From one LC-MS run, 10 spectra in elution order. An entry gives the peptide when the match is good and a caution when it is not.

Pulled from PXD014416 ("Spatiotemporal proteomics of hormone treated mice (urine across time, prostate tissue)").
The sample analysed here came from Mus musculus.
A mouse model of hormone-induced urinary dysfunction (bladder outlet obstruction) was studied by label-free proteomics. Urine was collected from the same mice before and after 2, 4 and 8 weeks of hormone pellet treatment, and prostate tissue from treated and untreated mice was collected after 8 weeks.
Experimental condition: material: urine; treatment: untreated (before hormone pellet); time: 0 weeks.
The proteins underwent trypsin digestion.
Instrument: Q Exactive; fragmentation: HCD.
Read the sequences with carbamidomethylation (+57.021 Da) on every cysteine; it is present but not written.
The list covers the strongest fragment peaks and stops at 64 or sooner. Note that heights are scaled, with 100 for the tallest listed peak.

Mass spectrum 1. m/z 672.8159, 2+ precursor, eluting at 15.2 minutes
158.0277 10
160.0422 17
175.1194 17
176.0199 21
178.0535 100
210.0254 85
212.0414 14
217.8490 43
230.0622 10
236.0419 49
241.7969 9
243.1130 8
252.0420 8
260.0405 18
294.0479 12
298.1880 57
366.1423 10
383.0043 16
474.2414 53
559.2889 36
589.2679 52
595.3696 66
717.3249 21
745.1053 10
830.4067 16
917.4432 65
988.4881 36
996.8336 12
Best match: GGNQASLQN[Deamidated]GNAGR
Match confidence: 99%
Annotation:
175.1194  y1
474.2414  y5
589.2679  y6
717.3249  y7
830.4067  y8
917.4432  y9
988.4881  y10

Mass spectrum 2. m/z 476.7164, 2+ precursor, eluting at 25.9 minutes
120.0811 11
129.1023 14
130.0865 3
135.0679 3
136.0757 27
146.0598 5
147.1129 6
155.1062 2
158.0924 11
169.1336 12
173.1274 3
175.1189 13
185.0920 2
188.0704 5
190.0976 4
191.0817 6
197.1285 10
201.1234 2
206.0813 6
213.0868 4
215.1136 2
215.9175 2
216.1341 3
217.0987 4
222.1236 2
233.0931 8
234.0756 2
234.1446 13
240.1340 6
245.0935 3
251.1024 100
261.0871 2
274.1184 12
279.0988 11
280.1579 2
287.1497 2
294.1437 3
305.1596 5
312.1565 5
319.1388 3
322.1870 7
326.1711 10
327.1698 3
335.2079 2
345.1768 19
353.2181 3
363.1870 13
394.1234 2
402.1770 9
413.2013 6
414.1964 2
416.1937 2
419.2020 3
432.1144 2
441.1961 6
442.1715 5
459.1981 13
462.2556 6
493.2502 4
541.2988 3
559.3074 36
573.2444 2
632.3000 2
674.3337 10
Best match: DYDPVESK
Match confidence: 99%
Annotation:
129.1023  y1-H2O
130.0865  y1-NH3
136.0757  imm(Y)
147.1129  y1
169.1336  int(PV-CO)
185.0920  int(DP-CO)
197.1285  int(PV)
213.0868  int(DP)
216.1341  y2-H2O
234.1446  y2
251.1024  a2
261.0871  b2-H2O
279.0988  b2
280.1579  y5 2+
312.1565  int(DPV)
326.1711  int(PVE)
345.1768  y3-H2O
363.1870  y3
394.1234  b3
413.2013  int(PVES)
419.2020  y7 2+
441.1961  int(DPVE)
462.2556  y4
541.2988  y5-H2O
559.3074  y5
674.3337  y6

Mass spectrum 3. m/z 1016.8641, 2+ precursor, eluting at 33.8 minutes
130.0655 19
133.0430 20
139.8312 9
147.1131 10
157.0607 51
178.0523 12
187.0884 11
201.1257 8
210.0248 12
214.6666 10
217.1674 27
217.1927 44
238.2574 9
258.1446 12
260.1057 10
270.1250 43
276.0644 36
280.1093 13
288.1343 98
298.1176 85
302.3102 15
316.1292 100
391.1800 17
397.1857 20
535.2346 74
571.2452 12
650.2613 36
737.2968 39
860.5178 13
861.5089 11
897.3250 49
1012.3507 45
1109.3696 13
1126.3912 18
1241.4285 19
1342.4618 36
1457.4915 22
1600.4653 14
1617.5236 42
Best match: EWVCDTDNDCSDGSDEK via the M+1 peak
Match confidence: 99%
Annotation:
133.0430  imm(C(cam))
147.1131  y1
258.1446  y2-H2O
260.1057  int(VC)
276.0644  int(CD)
288.1343  a2
298.1176  b2-H2O
316.1292  b2
391.1800  y3
397.1857  b3-H2O
535.2346  y5
650.2613  y6
737.2968  y7
897.3250  y8
1012.3507  y9
1109.3696  y10-NH3
1126.3912  y10
1241.4285  y11
1342.4618  y12
1457.4915  y13
1617.5236  y14

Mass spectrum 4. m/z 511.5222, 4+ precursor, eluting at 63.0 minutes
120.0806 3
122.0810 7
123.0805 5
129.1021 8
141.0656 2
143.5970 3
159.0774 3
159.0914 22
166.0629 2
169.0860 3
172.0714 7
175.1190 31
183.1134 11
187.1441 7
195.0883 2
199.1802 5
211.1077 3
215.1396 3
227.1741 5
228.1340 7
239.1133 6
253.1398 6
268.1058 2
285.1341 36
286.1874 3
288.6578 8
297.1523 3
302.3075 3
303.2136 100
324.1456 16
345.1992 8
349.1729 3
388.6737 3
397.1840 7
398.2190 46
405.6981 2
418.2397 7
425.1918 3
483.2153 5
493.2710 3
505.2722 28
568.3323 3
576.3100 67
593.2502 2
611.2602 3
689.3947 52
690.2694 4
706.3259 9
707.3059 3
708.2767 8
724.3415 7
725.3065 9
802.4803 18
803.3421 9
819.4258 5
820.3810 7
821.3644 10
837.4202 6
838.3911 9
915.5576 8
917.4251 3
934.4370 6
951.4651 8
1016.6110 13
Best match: not identified

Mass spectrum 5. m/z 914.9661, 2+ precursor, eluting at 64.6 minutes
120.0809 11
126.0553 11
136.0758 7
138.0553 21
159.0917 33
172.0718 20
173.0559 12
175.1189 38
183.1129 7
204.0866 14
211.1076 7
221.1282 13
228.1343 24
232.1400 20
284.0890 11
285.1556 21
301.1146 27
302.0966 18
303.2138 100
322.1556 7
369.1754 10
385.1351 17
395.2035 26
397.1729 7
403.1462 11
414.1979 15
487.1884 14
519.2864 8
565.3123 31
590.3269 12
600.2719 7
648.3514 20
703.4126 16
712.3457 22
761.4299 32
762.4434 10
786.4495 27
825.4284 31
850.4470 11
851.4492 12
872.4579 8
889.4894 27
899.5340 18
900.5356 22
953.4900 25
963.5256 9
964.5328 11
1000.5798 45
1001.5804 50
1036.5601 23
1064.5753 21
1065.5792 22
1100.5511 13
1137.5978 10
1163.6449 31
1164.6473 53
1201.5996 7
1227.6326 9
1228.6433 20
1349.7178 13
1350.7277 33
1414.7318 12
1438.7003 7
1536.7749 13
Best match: INGEWYTIM[Oxidation]LATDKR via the M+2 peak
Match confidence: 99%
Annotation:
136.0758  imm(Y)
159.0917  imm(W)
175.1189  y1
211.1076  b2-NH3
228.1343  b2
285.1556  b3
301.1146  int(NGE)
303.2138  y2
397.1729  b4-NH3
414.1979  b4
519.2864  y4
590.3269  y5
600.2719  b5
703.4126  y6
786.4495  y7-CH4SO
850.4470  y7
851.4492  y7 isotope
899.5340  y8-CH4SO
900.5356  y8-CH4SO isotope
963.5256  y8
964.5328  y8 isotope
1000.5798  y9-CH4SO
1001.5804  y9-CH4SO isotope
1064.5753  y9
1065.5792  y9 isotope
1163.6449  y10-CH4SO
1164.6473  y10-CH4SO isotope
1227.6326  y10
1228.6433  y10 isotope
1349.7178  y11-CH4SO
1350.7277  y11-CH4SO isotope

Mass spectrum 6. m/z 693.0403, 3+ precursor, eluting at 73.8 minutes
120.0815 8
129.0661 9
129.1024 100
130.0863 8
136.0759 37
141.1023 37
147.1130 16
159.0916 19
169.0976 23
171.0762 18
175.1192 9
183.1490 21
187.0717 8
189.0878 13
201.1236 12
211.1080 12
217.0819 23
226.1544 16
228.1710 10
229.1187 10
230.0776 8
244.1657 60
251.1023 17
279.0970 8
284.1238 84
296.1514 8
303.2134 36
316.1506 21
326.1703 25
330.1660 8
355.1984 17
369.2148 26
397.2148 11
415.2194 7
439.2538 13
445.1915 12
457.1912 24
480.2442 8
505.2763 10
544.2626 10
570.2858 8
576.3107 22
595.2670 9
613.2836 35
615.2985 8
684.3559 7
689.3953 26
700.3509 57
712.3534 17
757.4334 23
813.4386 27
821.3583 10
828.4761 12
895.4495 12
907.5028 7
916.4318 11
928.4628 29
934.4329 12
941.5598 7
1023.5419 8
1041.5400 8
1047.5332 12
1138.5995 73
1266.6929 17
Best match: PADITDVVKPIDLPTEEPK
Match confidence: 99%
Annotation:
129.1024  y1-H2O
130.0863  y1-NH3
141.1023  a2
147.1130  y1
169.0976  b2
187.0717  int(AD)
189.0878  int(TD-CO)
201.1236  int(DI-CO)
217.0819  int(TD)
226.1544  y2-H2O
228.1710  int(VK)
229.1187  int(DI)
244.1657  y2
284.1238  b3
316.1506  int(TDV)
326.1703  int(PID)
330.1660  int(DIT)
355.1984  y3-H2O
415.2194  int(TDVV)
439.2538  int(PIDL)
445.1915  int(DITD)
457.1912  int(PTEE)
480.2442  b5-H2O
595.2670  b6-H2O
613.2836  b6
684.3559  a7
700.3509  y6
712.3534  b7
813.4386  y7
928.4628  y8
1023.5419  y9-H2O
1041.5400  y9
1138.5995  y10
1266.6929  y11

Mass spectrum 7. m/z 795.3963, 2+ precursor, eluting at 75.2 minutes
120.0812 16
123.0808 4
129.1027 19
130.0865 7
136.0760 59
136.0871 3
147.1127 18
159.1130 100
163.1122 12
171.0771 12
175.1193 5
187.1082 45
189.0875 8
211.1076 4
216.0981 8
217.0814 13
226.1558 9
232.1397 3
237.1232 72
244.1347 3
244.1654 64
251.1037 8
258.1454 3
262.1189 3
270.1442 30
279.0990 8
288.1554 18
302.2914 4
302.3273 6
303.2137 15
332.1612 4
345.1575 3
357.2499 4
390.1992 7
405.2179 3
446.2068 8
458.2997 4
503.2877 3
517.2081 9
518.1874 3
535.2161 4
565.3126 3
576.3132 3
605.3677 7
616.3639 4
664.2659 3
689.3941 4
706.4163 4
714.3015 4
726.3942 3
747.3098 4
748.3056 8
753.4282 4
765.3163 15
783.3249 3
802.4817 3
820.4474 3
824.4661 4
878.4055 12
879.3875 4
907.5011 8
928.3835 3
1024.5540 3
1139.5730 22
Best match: SVTYDGFNTFTIPK
Match confidence: 99%
Annotation:
120.0812  imm(F)
129.1027  y1-H2O
130.0865  y1-NH3
136.0760  imm(Y)
147.1127  y1
159.1130  a2
187.1082  b2
216.0981  int(NT)
226.1558  y2-H2O
244.1654  y2
251.1037  int(YD-CO)
262.1189  int(FN)
270.1442  b3-H2O
279.0990  int(YD)
288.1554  b3
357.2499  y3
458.2997  y4
605.3677  y5
689.3941  y6-NH3
706.4163  y6
820.4474  y7
1024.5540  y9
1139.5730  y10

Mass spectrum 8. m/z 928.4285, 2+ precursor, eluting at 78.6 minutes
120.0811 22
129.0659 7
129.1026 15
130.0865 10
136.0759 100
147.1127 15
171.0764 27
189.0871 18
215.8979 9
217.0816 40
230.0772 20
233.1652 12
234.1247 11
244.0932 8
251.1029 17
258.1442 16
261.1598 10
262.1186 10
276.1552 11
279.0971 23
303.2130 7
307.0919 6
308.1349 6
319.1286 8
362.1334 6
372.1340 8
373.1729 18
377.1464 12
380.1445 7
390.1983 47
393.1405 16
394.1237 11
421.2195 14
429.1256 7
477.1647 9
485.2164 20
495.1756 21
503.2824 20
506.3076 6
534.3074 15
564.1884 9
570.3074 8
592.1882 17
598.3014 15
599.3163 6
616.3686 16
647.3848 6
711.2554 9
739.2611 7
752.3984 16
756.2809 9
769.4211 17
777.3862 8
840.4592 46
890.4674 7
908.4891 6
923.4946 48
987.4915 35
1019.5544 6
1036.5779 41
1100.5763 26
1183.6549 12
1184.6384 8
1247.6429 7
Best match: TDYDNFLM[Oxidation]AH[Oxidation]LINEK
Match confidence: 90%
Annotation:
120.0811  imm(F)
129.1026  y1-H2O
130.0865  y1-NH3
136.0759  imm(Y)
147.1127  y1
189.0871  a2
217.0816  b2
230.0772  int(DN)
233.1652  int(FL-CO)
234.1247  int(NF-CO)
244.0932  int(NE)
251.1029  int(DY-CO)
258.1442  y2-H2O
261.1598  int(FL)
262.1186  int(NF)
276.1552  y2
279.0971  int(DY)
362.1334  b3-H2O
372.1340  int(M[Oxidation]AH[Oxidation])
373.1729  y3-NH3
377.1464  int(DNF)
380.1445  b3
390.1983  y3
393.1405  int(YDN)
394.1237  int(DYD)
477.1647  b4-H2O
485.2164  int(LM[Oxidation]AH[Oxidation])
495.1756  b4
503.2824  y4
592.1882  b5-NH3
616.3686  y5
739.2611  b6-NH3
752.3984  y6-NH3
756.2809  b6
769.4211  y6
840.4592  y7
923.4946  y8-CH4SO
987.4915  y8
1036.5779  y9-CH4SO
1100.5763  y9
1247.6429  y10

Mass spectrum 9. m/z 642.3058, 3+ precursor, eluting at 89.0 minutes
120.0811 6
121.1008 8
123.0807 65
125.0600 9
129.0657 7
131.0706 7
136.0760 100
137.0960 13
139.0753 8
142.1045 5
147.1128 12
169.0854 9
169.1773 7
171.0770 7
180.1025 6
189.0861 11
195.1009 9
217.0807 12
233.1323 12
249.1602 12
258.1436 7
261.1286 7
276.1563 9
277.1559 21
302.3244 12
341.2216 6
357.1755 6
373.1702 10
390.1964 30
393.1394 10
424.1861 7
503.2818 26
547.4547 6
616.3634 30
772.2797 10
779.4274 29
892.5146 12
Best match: TDYDNYIM[Oxidation]IYLINEK via the M+1 peak
Match confidence: 99%
Annotation:
136.0760  imm(Y)
147.1128  y1
189.0861  a2
217.0807  b2
233.1323  int(IM[Oxidation]-CO)
249.1602  int(YI-CO)
258.1436  y2-H2O
261.1286  int(IM[Oxidation])
276.1563  y2
277.1559  int(YI)
357.1755  int(INE)
373.1702  y3-NH3
390.1964  y3
393.1394  int(YDN)
424.1861  int(YIM[Oxidation])
503.2818  y4
616.3634  y5
772.2797  b6
779.4274  y6
892.5146  y7

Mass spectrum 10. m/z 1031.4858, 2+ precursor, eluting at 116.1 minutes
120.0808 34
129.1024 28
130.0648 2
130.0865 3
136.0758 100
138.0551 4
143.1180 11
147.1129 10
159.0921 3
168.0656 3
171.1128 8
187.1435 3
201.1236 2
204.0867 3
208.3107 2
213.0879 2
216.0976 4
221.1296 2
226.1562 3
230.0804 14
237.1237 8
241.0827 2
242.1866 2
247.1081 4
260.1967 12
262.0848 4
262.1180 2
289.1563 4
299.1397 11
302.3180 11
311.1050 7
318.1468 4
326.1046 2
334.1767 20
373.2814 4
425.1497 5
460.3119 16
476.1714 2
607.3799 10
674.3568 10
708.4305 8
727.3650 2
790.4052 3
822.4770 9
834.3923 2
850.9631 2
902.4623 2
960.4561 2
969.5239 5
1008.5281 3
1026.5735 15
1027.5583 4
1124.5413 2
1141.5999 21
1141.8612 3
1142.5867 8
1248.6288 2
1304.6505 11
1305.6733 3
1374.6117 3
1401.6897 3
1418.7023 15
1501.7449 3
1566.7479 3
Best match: GIYYM[Oxidation]NYDGFNTFSILK
Match confidence: 99%
Annotation:
120.0808  imm(F)
129.1024  y1-H2O
130.0865  y1-NH3
136.0758  imm(Y)
143.1180  a2
147.1129  y1
171.1128  b2
201.1236  int(SI)
216.0976  int(NT)
242.1866  y2-H2O
260.1967  y2
262.0848  int(M[Oxidation]N)
262.1180  int(FN)
311.1050  int(YM[Oxidation])
334.1767  b3
373.2814  y3
425.1497  int(YM[Oxidation]N)
460.3119  y4
607.3799  y5
708.4305  y6
822.4770  y7
1026.5735  y9
1141.5999  y10
1304.6505  y11
1401.6897  y12-NH3
1418.7023  y12